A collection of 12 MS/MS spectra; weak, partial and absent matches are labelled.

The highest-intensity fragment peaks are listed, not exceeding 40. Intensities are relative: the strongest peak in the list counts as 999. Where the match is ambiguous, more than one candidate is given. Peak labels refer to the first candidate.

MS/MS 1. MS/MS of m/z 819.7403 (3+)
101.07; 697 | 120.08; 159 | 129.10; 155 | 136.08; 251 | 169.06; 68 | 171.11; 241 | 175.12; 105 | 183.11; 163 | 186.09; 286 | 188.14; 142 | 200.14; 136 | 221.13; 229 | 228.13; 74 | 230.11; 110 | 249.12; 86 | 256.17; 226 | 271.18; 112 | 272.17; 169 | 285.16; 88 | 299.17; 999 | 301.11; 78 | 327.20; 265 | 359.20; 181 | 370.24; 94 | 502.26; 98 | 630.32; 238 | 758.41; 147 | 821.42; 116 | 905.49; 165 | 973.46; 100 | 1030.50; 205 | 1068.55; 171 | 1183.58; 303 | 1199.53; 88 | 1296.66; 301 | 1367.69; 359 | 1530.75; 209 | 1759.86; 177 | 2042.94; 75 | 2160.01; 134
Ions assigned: {"175.12": "y1 +R", "272.17": "y2 +P", "359.20": "y3 +S", "502.26": "y4 +E(+14.02)", "630.32": "y5 +Q", "758.41": "y6 +K", "905.49": "y7 +F", "1068.55": "y8 +Y", "1183.58": "y9 +D", "1296.66": "y10 +L", "1367.69": "y11 +A", "1530.75": "y12 +Y", "1759.86": "y14 +TQ", "973.46": "y16++ +GE", "1030.50": "y17++ +N", "171.11": "b2 +LG", "299.17": "b3 +Q", "2042.94": "y17-NH3", "271.18": "a3", "186.09": "int(GQ)", "200.14": "int(QV-CO)", "228.13": "int(QV)", "230.11": "int(TQ)", "285.16": "int(GQV)", "301.11": "int(NGE)", "101.07": "imm(Q)", "120.08": "imm(F)", "136.08": "imm(Y)"}
Putative IDs:
* LGQVNGETQYALDYFKQE(+14.02)SPR [0.90]
Modified residues: methylation on E18; Formula: C109H165N29O36; Mass error: +0.8 ppm; Explained intensity: 78%; Neutral mass: 2456.199 Da; Order not fixed by the main ion series: L1-G2, G6-E7, T8-Q9

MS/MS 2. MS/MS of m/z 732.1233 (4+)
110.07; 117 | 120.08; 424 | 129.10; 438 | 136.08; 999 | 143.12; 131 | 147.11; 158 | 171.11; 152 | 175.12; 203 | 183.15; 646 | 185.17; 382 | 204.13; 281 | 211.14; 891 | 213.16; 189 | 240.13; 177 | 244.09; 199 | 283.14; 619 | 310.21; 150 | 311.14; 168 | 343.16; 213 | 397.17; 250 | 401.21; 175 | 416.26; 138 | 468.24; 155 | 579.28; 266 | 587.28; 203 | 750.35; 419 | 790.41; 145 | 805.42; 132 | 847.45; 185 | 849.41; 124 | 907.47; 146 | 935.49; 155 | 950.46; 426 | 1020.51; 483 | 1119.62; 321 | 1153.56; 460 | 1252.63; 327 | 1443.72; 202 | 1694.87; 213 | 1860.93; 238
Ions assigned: -
Putative IDs: unknown
Neutral mass: 2924.464 Da

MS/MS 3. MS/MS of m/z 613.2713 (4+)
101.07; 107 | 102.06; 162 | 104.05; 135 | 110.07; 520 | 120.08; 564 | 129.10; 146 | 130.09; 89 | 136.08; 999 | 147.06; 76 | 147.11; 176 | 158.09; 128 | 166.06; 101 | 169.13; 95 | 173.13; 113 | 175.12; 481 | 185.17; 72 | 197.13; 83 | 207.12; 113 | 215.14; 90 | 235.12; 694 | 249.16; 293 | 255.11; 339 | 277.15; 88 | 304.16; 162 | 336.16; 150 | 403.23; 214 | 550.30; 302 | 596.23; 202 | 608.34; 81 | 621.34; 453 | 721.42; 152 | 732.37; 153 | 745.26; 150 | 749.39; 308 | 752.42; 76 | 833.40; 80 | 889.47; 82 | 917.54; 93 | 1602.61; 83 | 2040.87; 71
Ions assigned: {"175.12": "y1 +R", "304.16": "y2 +E", "403.23": "y3 +V", "550.30": "y4 +F", "621.34": "y5 +A", "749.39": "y6 +Q", "277.15": "b2 +IY", "745.26": "b12++", "1602.61": "b13 +L", "158.09": "y1-NH3", "732.37": "y6-NH3", "2040.87": "y17-H2O", "249.16": "a2", "207.12": "int(PH-CO)", "235.12": "int(PH)", "336.16": "int(PHT)", "101.07": "imm(Q)", "102.06": "imm(E)", "104.05": "imm(M)", "110.07": "imm(H)", "120.08": "imm(F)", "136.08": "imm(Y)"}
Putative IDs:
* IYDPHTYEGMEDLVQAFVER and a calcium ion in place of two protons (+37.947 Da), position not fixed by the fragments [0.40]
* anything else [0.60]
Neutral mass: 2449.056 Da

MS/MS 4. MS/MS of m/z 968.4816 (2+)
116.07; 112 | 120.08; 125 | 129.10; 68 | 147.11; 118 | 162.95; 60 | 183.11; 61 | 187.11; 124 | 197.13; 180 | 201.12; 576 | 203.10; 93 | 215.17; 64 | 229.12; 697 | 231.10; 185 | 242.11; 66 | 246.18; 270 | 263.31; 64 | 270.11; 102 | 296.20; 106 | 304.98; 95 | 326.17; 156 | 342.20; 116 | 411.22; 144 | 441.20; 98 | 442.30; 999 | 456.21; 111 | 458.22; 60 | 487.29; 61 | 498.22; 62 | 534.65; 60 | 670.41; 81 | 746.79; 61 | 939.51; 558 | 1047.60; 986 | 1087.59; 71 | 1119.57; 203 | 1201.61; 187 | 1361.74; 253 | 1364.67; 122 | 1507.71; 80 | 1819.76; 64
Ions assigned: -
Putative IDs: unknown
Neutral mass: 1934.949 Da

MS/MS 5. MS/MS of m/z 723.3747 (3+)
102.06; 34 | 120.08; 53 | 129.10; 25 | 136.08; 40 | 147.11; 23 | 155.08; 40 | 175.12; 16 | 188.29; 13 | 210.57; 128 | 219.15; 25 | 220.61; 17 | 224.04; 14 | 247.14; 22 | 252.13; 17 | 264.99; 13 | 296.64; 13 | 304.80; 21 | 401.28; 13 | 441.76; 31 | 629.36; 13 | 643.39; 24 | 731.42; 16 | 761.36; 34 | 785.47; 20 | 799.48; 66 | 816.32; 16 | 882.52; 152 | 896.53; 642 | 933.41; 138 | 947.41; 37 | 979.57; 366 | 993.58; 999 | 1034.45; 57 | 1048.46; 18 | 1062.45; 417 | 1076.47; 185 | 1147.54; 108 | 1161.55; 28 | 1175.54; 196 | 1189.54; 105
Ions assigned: {"175.12": "y1 +R", "629.36": "y5", "785.47": "y7 +GV", "882.52": "y8 +P", "441.76": "y8++", "979.57": "y9 +P", "247.14": "b2 +VF", "761.36": "b6", "933.41": "b8 +GD", "1076.47": "b9 +E(+14.02)", "1189.54": "b10 +L", "219.15": "a2", "1048.46": "a9", "1161.55": "a10", "252.13": "int(PPG)", "102.06": "imm(E)", "120.08": "imm(F)"}
Putative IDs:
* VFNREDGDE(+14.02)LPPGVNQLVR [0.60]
* VFNREDGDELPPGVNQLVR(+14.02) [0.15]
* anything else [0.25]
Neutral mass: 2167.102 Da

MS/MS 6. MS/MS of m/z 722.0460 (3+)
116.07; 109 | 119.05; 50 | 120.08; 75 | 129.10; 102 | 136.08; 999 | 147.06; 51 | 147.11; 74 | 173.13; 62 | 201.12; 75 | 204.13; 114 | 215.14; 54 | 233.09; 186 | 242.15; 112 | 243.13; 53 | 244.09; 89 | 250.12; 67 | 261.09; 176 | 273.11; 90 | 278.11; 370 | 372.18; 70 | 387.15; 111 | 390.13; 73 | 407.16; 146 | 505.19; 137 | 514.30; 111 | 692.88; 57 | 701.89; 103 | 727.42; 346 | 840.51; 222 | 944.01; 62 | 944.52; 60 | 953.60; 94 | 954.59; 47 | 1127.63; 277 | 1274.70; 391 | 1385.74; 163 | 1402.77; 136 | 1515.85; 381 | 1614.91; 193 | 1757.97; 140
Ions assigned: {"147.11": "y1 +K", "204.13": "y2 +G", "514.30": "y5 +PNV", "727.42": "y7 +GR", "840.51": "y8 +I", "953.60": "y9 +L", "1127.63": "y10 +C[+71.0371]", "1274.70": "y11 +F", "1402.77": "y12 +Q", "701.89": "y12++", "1515.85": "y13 +I", "1614.91": "y14 +V", "1757.97": "y15 +E[+14.0157]", "944.01": "y16++ +E", "278.11": "b2 +YN", "407.16": "b3 +E", "129.10": "y1-H2O", "1385.74": "y12-NH3", "261.09": "b2-NH3", "390.13": "b3-NH3", "250.12": "a2", "215.14": "int(E[+14.0157]V-CO)", "242.15": "int(IQ)", "243.13": "int(E[+14.0157]V)", "244.09": "int(NE)", "273.11": "int(EE[+14.0157])", "372.18": "int(EE[+14.0157]V)", "387.15": "int(NEE[+14.0157])", "120.08": "imm(F)", "136.08": "imm(Y)"}
Putative IDs:
* YNEE[+14.0157]VIQFC[+71.0371]LIGRPNVGK [0.40]
* anything else [0.60]
Neutral mass: 2163.116 Da

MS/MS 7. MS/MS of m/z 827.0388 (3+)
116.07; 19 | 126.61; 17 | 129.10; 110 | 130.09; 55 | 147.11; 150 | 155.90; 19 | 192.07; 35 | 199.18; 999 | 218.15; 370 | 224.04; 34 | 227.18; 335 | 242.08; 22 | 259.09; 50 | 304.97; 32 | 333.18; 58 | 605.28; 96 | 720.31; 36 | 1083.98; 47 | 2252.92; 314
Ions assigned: {"147.11": "y1 +K", "218.15": "y2 +A", "333.18": "y3 +D", "605.28": "y5 +EE(+14.02)", "720.31": "y6 +D", "2252.92": "y19", "227.18": "b2 +IL", "129.10": "y1-H2O", "130.09": "y1-NH3", "199.18": "a2"}
Putative IDs:
* ILSGDEEEIEMRDLEDEE(+14.02)DAK [0.20]
* ILSGDEEEIEMRDLEDE(+14.02)EDAK [0.20]
* anything else [0.60]
Neutral mass: 2478.095 Da

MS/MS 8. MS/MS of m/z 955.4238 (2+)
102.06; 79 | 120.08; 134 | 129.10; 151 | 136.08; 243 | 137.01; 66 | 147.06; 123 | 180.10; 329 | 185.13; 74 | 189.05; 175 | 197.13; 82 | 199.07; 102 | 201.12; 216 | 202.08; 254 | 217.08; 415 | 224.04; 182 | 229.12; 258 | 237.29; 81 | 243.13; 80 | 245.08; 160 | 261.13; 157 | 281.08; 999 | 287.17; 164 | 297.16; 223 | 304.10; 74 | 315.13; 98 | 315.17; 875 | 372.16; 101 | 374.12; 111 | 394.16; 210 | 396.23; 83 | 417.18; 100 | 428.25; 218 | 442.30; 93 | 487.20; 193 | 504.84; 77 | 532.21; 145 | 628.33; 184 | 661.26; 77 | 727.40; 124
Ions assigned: {"281.08": "y2 +M[+15.9949]D", "394.16": "y3 +L", "202.08": "b2 +NS", "315.17": "b3 +L", "428.25": "b4 +I", "628.33": "b6 +EA", "727.40": "b7 +V", "217.08": "y2-CH4SO", "297.16": "b3-H2O", "287.17": "a3", "201.12": "int(SL)", "229.12": "int(LD)", "243.13": "int(IE)", "245.08": "int(DE)", "261.13": "int(LM[+15.9949])", "304.10": "int(C[+71.0371]E)", "374.12": "int(DEE)", "417.18": "int(C[+71.0371]EL)", "487.20": "int(ELDE)", "532.21": "int(C[+71.0371]ELD)", "102.06": "imm(E)"}
Putative IDs:
* NSLIEAVC[+71.0371]ELDEELM[+15.9949]D [0.90]
Neutral mass: 1908.833 Da

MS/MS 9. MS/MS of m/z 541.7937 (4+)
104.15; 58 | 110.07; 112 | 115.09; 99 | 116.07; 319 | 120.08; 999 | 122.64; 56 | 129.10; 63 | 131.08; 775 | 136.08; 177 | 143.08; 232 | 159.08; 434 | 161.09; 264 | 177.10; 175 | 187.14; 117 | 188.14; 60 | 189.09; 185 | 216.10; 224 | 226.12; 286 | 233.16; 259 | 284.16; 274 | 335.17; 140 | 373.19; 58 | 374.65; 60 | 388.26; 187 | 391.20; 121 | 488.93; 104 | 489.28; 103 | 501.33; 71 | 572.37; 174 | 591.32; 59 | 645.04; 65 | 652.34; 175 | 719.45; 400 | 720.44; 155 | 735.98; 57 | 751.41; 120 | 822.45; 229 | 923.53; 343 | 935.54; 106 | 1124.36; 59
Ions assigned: -
Putative IDs: not identified
Neutral mass: 2163.146 Da

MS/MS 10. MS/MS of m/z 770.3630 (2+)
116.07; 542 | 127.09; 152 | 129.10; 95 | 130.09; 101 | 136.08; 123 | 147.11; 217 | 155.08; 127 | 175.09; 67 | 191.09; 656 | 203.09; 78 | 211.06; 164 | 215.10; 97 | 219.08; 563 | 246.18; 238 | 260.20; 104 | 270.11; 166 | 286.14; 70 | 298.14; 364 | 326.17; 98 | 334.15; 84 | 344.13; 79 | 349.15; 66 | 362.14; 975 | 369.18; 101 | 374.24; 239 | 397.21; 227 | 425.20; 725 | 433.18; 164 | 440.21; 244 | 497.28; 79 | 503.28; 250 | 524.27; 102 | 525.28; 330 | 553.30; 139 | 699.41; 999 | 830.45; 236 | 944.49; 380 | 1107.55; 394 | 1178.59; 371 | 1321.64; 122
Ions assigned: {"147.11": "y1 +K", "260.20": "y2 +I", "374.24": "y3 +N", "503.28": "y4 +E", "699.41": "y6 +PV", "830.45": "y7 +M", "944.49": "y8 +N", "1107.55": "y9 +Y", "1178.59": "y10 +A", "1321.64": "y11 +E(+14.02)", "219.08": "b2 +M(+15.99)A", "362.14": "b3 +E(+14.02)", "433.18": "b4 +A", "129.10": "y1-H2O", "130.09": "y1-NH3", "155.08": "b2-CH4SO", "298.14": "b3-CH4SO", "344.13": "b3-H2O", "369.18": "b4-CH4SO", "191.09": "a2", "334.15": "a3", "215.10": "int(AE(+14.02))", "286.14": "int(AE(+14.02)A)", "326.17": "int(PVE)", "349.15": "int(AYN)", "440.21": "int(PVEN)", "553.30": "int(PVENI)", "136.08": "imm(Y)"}
Putative IDs:
* M(+15.99)AE(+14.02)AYNMPVENIK [0.90]
Modified residues: oxidation on M1 and methylation on E3; Formula: C66H106N16O22S2; Mass error: +0.4 ppm; Explained intensity: 72%; Neutral mass: 1538.711 Da; Order not fixed by the main ion series: M1-A2, P8-V9

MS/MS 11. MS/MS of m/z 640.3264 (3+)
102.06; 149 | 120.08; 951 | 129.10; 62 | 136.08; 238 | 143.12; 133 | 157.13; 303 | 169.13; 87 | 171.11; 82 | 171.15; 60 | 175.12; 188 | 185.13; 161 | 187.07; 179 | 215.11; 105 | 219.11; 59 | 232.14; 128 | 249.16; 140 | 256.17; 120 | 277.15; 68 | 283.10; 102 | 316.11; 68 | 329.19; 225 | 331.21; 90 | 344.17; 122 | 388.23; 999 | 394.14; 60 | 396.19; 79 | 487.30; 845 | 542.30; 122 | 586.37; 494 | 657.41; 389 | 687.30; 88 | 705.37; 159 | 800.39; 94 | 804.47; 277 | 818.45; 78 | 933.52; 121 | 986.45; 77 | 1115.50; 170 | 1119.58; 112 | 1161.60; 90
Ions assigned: {"175.12": "y1 +R", "232.14": "y2 +G", "331.21": "y3 +V", "388.23": "y4 +G", "487.30": "y5 +V", "586.37": "y6 +V", "657.41": "y7 +A", "804.47": "y8 +F", "933.52": "y9 +E", "1119.58": "y11 +GE", "277.15": "b2 +LY", "687.30": "b6", "800.39": "b7 +I", "986.45": "b9 +GE", "1115.50": "b10 +E", "215.11": "y2-NH3", "249.16": "a2", "143.12": "int(IG-CO)", "171.11": "int(IG)", "187.07": "int(GE)", "219.11": "int(FA)", "256.17": "int(VVG)", "283.10": "int(QN(-17.03)G)", "316.11": "int(GEE)", "396.19": "int(N(-17.03)GQI)", "102.06": "imm(E)", "120.08": "imm(F)", "136.08": "imm(Y)"}
Putative IDs:
* LYQN(-17.03)GQIGEEFAVVGVGR [0.45]
* LYQNGQ(-17.03)IGEEFAVVGVGR [0.15]
* LYQ(-17.03)NGQIGEEFAVVGVGR [0.15]
* anything else [0.25]
Neutral mass: 1917.957 Da

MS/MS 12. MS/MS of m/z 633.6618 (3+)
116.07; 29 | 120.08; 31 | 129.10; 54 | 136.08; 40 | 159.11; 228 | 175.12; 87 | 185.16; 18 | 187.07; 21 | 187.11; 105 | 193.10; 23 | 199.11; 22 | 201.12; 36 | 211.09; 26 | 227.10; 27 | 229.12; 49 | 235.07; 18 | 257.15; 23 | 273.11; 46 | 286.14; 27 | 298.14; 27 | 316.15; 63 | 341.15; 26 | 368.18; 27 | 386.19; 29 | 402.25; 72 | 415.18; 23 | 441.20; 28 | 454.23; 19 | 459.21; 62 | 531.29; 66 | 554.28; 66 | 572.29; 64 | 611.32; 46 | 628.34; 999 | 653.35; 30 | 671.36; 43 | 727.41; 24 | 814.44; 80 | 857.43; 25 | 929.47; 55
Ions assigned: {"175.12": "y1 +R", "402.25": "y3 +NI", "531.29": "y4 +E", "628.34": "y5 +P", "727.41": "y6 +V", "814.44": "y7 +S", "929.47": "y8 +D", "187.11": "b2 +SV", "316.15": "b3 +E", "459.21": "b4 +E(+14.02)", "572.29": "b5 +L", "671.36": "b6 +V", "857.43": "b8 +AD", "611.32": "y5-NH3", "298.14": "b3-H2O", "441.20": "b4-H2O", "554.28": "b5-H2O", "653.35": "b6-H2O", "159.11": "a2", "187.07": "int(AD)", "199.11": "int(PE-CO)", "201.12": "int(VE-CO)", "227.10": "int(PE)", "229.12": "int(VE)", "257.15": "int(E(+14.02)L)", "273.11": "int(EE(+14.02))", "286.14": "int(VAD)", "341.15": "int(PEN)", "368.18": "int(EE(+14.02)L-H2O)", "386.19": "int(EE(+14.02)L)", "415.18": "int(ADLD)", "454.23": "int(PENI)"}
Putative IDs:
* SVEE(+14.02)LVADLDSVPENIR [0.90]
Modified residues: methylation on E4; Formula: C81H135N21O31; Mass error: +0.1 ppm; Explained intensity: 91%; Neutral mass: 1897.964 Da; Order not fixed by the main ion series: S1-V2, A7-D8, N15-I16

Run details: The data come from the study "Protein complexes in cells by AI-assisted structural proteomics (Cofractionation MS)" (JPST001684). Sample species: Bacillus subtilis subsp. subtilis str. 168. Protease used: trypsin. Spectra from Q Exactive.